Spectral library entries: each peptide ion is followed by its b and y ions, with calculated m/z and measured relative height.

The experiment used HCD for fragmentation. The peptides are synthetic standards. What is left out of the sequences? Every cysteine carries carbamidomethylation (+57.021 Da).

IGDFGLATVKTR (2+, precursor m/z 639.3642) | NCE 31
171.113; 79 [b2]
175.119; 101 [y1]
276.167; 120 [y2]
286.140; 519 [b3]
338.211; 20 [y6^2]
394.753; 24 [y7^2]
404.262; 192 [y3]
423.264; 153 [y8^2]
433.208; 57 [b4]
490.230; 187 [b5]
496.798; 425 [y9^2]
501.785; 26 [b10^2]
503.330; 140 [y4]
554.311; 231 [y10^2]
582.822; 466 [y11^2]
603.314; 53 [b6]
604.378; 483 [y5]
675.415; 999 [y6]
788.499; 327 [y7]
845.520; 954 [y8]
992.589; 276 [y9]
1107.616; 130 [y10]
1164.637; 320 [y11]

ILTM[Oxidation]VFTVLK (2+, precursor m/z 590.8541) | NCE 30
147.113; 160 [y1]
227.175; 413 [b2]
260.197; 130 [y2]
328.223; 69 [b3]
359.265; 56 [y3]
427.246; 48 [y7^2]
460.313; 123 [y4]
475.258; 20 [b4]
477.770; 431 [y8^2]
534.312; 118 [y9^2]
574.327; 27 [b5]
607.381; 263 [y5]
706.450; 403 [y6]
853.485; 270 [y7]
954.533; 999 [y8]
1067.617; 165 [y9]

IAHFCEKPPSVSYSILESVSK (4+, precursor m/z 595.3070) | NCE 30
147.113; 72 [y1]
185.128; 23 [b2]
234.145; 221 [y2]
275.148; 7 [y5^2]
322.187; 135 [b3]
331.690; 115 [y6^2]
333.213; 79 [y3]
388.232; 34 [y7^2]
420.245; 298 [y4]
431.748; 10 [y8^2]
443.716; 13 [b7^2]
451.892; 35 [b12^3]
469.256; 71 [b4]
492.242; 26 [b8^2]
513.279; 53 [y9^2]
535.257; 67 [b14^3]
549.288; 622 [y5]
584.284; 138 [b10^2]
629.286; 43 [b5]
633.819; 253 [b11^2]
662.372; 999 [y6]
677.335; 346 [b12^2]
686.347; 20 [y18^3]
758.329; 68 [b6]
758.866; 144 [b13^2]
775.456; 216 [y7]
802.382; 311 [b14^2]
858.924; 72 [b15^2]
862.488; 234 [y8]
886.424; 32 [b7]
915.466; 18 [b16^2]
1025.551; 44 [y9]
1112.583; 12 [y10]

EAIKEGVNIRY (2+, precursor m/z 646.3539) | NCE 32
182.081; 29 [y1]
201.087; 308 [b2]
314.171; 51 [b3]
338.182; 53 [y2]
442.266; 24 [b4]
451.266; 38 [y3]
489.772; 431 [y8^2]
546.314; 140 [y9^2]
555.817; 117 [b10^2]
565.309; 153 [y4]
571.309; 84 [b5]
581.833; 90 [y10^2]
664.378; 72 [y5]
721.399; 711 [y6]
727.398; 13 [b7]
841.441; 12 [b8]
850.442; 999 [y7]
978.537; 563 [y8]
1091.621; 79 [y9]

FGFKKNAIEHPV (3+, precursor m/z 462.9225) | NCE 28
118.086; 18 [y1]
205.097; 140 [b2]
215.139; 999 [y2]
297.666; 9 [y5^2]
304.681; 12 [b5^2]
333.184; 19 [y6^2]
352.198; 55 [y3]
361.703; 55 [b6^2]
390.206; 11 [y7^2]
397.221; 71 [b7^2]
453.763; 50 [b8^2]
454.253; 78 [y8^2]
480.261; 11 [b4]
481.241; 145 [y4]
518.301; 142 [y9^2]
586.814; 890 [b10^2]
591.835; 301 [y10^2]
594.325; 121 [y5]
608.355; 44 [b5]
620.346; 982 [y11^2]
635.341; 17 [b11^2]
665.362; 84 [y6]
722.398; 13 [b6]
779.405; 67 [y7]
793.436; 23 [b7]
906.520; 16 [b8]
907.500; 56 [y8]
1035.562; 38 [b9]

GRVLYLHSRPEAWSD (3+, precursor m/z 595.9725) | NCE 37
134.045; 314 [y1]
214.130; 49 [b2]
221.077; 469 [y2]
420.248; 71 [b7^2]
426.282; 74 [b4]
541.815; 141 [b9^2]
589.346; 185 [b5]
590.341; 71 [b10^2]
654.862; 999 [b11^2]
690.381; 552 [b12^2]
702.430; 184 [b6]
783.420; 214 [b13^2]
839.489; 33 [b7]
860.390; 35 [y7]
947.422; 105 [y8]
1084.481; 57 [y9]

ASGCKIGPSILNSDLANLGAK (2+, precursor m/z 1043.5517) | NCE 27
147.113; 43 [y1]
159.076; 11 [b2]
218.150; 46 [y2]
275.171; 249 [y3]
376.129; 286 [b4]
388.255; 135 [y4]
502.298; 175 [y5]
504.223; 326 [b5]
573.336; 132 [y6]
617.308; 999 [b6]
674.329; 415 [b7]
686.420; 227 [y7]
700.846; 17 [b14^2]
735.402; 14 [y15^2]
757.388; 11 [b15^2]
771.382; 15 [b8]
792.906; 11 [b16^2]
801.446; 65 [y8]
849.928; 41 [b17^2]
855.991; 170 [y17^2]
858.414; 39 [b9]
888.479; 123 [y9]
906.470; 45 [b18^2]
934.980; 17 [b19^2]
936.006; 50 [y18^2]
964.517; 114 [y19^2]
970.499; 36 [b20^2]
971.498; 141 [b10]
1002.521; 185 [y10]
1008.033; 49 [y20^2]
1084.582; 97 [b11]
1115.605; 236 [y11]
1198.625; 51 [b12]
1228.690; 63 [y12]
1285.657; 18 [b13]
1315.722; 43 [y13]
1400.684; 92 [b14]
1412.774; 392 [y14]
1469.796; 968 [y15]
1513.768; 45 [b15]
1582.880; 284 [y16]
1584.805; 52 [b16]
1698.848; 43 [b17]
1710.975; 18 [y17]
1811.932; 40 [b18]
1868.953; 12 [b19]

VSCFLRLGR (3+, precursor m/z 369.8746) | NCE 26
175.119; 39 [y1]
187.108; 15 [b2]
232.140; 6 [y2]
251.166; 4 [y4^2]
307.708; 10 [y5^2]
345.224; 13 [y3]
381.243; 45 [y6^2]
461.258; 236 [y7^2]
501.326; 2 [y4]
504.774; 999 [y8^2]
614.410; 3 [y5]
761.478; 3 [y6]

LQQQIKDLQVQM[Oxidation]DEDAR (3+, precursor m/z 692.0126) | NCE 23
175.119; 22 [y1]
242.150; 642 [b2]
246.156; 253 [y2]
361.183; 44 [y3]
370.208; 133 [b3]
376.648; 46 [y6^2]
427.740; 27 [b7^2]
440.677; 205 [y7^2]
484.282; 40 [b8^2]
490.211; 294 [y8^2]
498.267; 92 [b4]
548.311; 317 [b9^2]
554.240; 72 [y9^2]
597.846; 206 [b10^2]
605.253; 190 [y5]
610.782; 40 [y10^2]
611.351; 211 [b5]
661.875; 109 [b11^2]
668.296; 10 [y11^2]
732.343; 213 [y12^2]
735.393; 74 [b12^2]
739.446; 13 [b6]
752.288; 410 [y6]
788.885; 171 [y13^2]
792.906; 26 [b13^2]
852.915; 250 [y14^2]
854.473; 107 [b7]
857.427; 21 [b14^2]
880.346; 520 [y7]
914.941; 72 [b15^2]
916.944; 999 [y15^2]
967.557; 110 [b8]
979.415; 331 [y8]
980.973; 23 [y16^2]
1095.616; 194 [b9]
1107.474; 48 [y9]
1194.684; 112 [b10]
1322.743; 19 [b11]
1335.584; 14 [y11]

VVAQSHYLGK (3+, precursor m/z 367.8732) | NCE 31
147.113; 332 [y1]
199.144; 276 [b2]
204.134; 707 [y2]
309.174; 51 [y5^2]
317.218; 349 [y3]
352.690; 194 [y6^2]
416.719; 180 [y7^2]
452.238; 775 [y8^2]
480.282; 476 [y4]
501.772; 140 [y9^2]
617.341; 279 [y5]
704.373; 999 [y6]
832.431; 198 [y7]
903.468; 162 [y8]